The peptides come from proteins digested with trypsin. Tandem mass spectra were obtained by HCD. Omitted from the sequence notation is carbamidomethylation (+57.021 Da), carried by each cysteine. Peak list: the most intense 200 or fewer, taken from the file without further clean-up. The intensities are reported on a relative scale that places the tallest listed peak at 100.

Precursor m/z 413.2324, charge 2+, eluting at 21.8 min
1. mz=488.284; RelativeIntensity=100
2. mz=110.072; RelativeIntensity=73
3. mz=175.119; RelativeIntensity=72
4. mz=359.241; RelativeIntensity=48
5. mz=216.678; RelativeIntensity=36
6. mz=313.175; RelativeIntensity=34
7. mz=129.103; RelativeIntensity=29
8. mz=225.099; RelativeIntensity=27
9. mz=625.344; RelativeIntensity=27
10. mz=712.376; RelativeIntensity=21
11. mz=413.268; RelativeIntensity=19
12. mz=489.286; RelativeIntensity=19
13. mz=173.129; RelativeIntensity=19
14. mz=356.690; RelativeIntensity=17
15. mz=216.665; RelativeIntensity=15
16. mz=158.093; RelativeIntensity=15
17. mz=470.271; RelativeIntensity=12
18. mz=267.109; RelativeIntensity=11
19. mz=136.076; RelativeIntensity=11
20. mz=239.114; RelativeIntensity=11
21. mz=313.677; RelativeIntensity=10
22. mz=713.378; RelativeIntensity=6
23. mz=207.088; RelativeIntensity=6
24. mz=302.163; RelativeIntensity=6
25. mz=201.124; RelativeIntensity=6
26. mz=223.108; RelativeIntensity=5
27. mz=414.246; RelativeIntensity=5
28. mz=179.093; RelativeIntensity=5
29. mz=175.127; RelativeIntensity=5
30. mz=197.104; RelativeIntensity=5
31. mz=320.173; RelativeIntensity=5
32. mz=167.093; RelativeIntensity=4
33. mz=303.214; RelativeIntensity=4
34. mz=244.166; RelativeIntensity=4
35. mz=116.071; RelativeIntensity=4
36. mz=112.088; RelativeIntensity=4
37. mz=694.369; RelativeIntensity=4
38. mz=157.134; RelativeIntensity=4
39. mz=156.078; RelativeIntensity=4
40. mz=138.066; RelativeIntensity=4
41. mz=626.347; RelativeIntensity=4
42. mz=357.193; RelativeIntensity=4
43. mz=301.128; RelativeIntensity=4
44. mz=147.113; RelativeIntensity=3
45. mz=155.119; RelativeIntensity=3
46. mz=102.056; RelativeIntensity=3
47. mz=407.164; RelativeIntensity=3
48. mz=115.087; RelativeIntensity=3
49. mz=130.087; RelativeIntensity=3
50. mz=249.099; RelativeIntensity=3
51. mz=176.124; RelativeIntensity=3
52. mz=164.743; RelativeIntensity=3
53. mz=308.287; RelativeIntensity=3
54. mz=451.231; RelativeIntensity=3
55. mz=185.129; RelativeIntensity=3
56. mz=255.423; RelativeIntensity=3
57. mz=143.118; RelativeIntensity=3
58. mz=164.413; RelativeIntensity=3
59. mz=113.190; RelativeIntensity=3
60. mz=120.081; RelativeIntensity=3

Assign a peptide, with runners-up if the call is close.
LSHEALR
Assignment confidence: highly likely

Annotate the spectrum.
[(175.119, "y1 +R"), (359.241, "y3 +AL"), (488.284, "y4 +E"), (625.344, "y5 +H"), (313.175, "y5++"), (712.376, "y6 +S"), (356.690, "y6++"), (201.124, "b2 +LS"), (158.093, "y1-NH3"), (470.271, "y4-H2O"), (694.369, "y6-H2O"), (320.173, "b3-H2O"), (173.129, "a2"), (157.134, "internal AL-CO"), (185.129, "internal AL"), (197.104, "internal SH-CO"), (207.088, "internal SH-H2O"), (225.099, "internal SH"), (239.114, "internal HE-CO"), (249.099, "internal HE-H2O"), (267.109, "internal HE"), (451.231, "internal HEAL"), (102.056, "Imm-E"), (110.072, "Imm-H"), (112.088, "Imm-R-NH3"), (176.124, "y1 M+1"), (313.677, "y5++ M+1"), (357.193, "y6++ M+1"), (489.286, "y4 M+1"), (626.347, "y5 M+1"), (713.378, "y6 M+1")]

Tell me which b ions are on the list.
b2.

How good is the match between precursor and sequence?
The calculated value is m/z 413.2325, and the resulting error is -0.2 ppm.

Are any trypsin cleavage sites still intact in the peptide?
No missed cleavages.